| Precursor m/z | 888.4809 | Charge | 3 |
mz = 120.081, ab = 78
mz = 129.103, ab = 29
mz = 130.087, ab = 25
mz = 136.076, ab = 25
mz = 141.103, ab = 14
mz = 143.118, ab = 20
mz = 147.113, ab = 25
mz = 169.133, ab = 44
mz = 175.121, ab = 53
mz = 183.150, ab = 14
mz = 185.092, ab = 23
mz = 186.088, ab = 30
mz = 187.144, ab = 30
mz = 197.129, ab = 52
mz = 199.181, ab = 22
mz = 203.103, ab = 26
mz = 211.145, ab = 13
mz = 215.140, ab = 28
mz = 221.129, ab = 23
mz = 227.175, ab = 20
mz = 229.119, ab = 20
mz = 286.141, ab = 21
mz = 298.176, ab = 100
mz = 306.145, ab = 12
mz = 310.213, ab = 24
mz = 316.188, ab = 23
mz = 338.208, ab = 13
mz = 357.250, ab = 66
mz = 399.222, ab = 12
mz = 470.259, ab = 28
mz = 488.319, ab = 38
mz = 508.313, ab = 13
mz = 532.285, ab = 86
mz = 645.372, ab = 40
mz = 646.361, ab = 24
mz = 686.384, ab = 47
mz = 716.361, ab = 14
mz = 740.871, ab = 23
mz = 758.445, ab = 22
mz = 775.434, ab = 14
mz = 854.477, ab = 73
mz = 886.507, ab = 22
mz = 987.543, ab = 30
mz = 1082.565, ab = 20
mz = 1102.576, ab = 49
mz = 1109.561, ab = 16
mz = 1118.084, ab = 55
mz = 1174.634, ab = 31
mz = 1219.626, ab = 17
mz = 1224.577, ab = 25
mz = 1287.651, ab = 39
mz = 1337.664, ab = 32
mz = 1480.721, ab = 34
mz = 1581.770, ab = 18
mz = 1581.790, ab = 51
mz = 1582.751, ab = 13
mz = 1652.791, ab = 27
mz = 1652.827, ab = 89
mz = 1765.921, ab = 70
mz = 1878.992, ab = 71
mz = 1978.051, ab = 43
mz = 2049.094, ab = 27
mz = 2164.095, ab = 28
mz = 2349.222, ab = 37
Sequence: TTILADAVILATGGFSNDKTADSLLR
Confidence in the match: 99%
Alternatives: n/a
PTMs: none; Elemental formula: C116H195N31O40; Mass error: +1.2 ppm; Explained intensity: 55%; Bonds covered: 15 of 25; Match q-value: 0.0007; Residues the ladder does not order: G13-F15, S16-K19, T20-D22, S23-L25
Fragment ions:
298.18	b3-H2O
1652.83	y16
120.08	imm. F
1878.99	y18
1765.92	y17
1118.08	y22^2+
175.12	y1
197.13	internal-TI-H2O
1581.79	y15
686.38	b7
1978.05	y19
488.32	y4
1480.72	y14
1174.63	y23^2+
187.14	internal-TI-CO
2164.10	y21
215.14	internal-TI
2049.09	y20
203.10	b2
185.09	b2-H2O
316.19	b3
740.87	y14^2+
199.18	internal-IL-CO
886.51	y8-NH3
286.14	internal-DAV
1082.57	y21^2+
227.18	internal-IL
1219.63	y11
1109.56	y22-NH3^2+
775.43	y7
399.22	internal-DAVI

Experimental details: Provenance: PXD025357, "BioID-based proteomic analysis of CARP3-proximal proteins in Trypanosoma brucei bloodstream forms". Organism: Trypanosoma brucei. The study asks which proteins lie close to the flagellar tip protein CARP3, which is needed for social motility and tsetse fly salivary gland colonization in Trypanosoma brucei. Recorded for this sample: material: cells; time: bloodstream form. Protease: trypsin. Mass spectrometer: Q Exactive. These are deconvoluted peaks, so an ion of higher charge, the precursor included, can appear at its 1+ m/z.